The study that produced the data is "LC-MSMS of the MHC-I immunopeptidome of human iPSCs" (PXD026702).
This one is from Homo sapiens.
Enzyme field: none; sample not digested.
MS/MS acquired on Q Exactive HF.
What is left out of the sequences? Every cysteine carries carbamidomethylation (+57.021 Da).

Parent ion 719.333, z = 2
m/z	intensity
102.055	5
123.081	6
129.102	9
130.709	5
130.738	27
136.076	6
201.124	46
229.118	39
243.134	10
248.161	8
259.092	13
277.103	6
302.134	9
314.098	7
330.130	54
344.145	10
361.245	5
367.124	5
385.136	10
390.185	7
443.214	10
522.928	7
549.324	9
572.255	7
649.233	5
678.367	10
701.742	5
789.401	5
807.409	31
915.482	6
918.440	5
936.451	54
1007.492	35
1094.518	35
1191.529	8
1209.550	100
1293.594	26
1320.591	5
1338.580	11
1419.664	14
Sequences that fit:
1) VEDSAEEESTLTK (confidence 99%)
Mods: none
Matched intensity: 74%
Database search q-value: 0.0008
From protein: Hypoxia up-regulated protein 1 (HYOU1, Q9Y4L1)
Residues: 564-576
Organism: Homo sapiens
Precursor neutral mass: 1436.651 Da
Order taken from the database: S9-T10, T12-K13
Matched peaks:
  102.055 immonium E
  129.102 y1-H2O
  201.124 a2
  229.118 b2
  248.161 y2
  259.092 EE internal
  330.130 AEE internal
  344.145 b3
  361.245 y3
  549.324 y5
  678.367 y6
  789.401 y7-H2O
  807.409 y7
  918.440 y8-H2O
  936.451 y8
  1007.492 y9
  1094.518 y10
  1191.529 y11-H2O
  1209.550 y11
  1320.591 y12-H2O
  1338.580 y12